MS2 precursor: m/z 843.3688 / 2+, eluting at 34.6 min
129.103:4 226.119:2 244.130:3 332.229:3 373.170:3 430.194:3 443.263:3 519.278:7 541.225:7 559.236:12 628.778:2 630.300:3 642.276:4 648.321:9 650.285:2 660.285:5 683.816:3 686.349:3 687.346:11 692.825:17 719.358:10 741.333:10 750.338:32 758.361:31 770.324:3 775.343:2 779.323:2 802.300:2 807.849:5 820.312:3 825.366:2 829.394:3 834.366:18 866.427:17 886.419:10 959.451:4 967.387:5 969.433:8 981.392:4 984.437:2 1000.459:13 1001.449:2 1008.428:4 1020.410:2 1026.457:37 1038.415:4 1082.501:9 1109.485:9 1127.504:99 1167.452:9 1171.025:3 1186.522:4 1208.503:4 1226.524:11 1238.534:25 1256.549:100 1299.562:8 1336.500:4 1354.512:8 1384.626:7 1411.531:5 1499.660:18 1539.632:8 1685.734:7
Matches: unassigned
Neutral mass: 1684.723 Da

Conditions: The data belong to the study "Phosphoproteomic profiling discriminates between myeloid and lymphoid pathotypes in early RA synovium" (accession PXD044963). In terms of species, the sample is from Homo sapiens. Sample conditions: material: synovial tissue biopsy; clinical group: rheumatoid arthritis, lymphoid pathotype; treatment: none (treatment-naive); extract: total proteome. Digestion: trypsin. Acquisition was done on Q Exactive.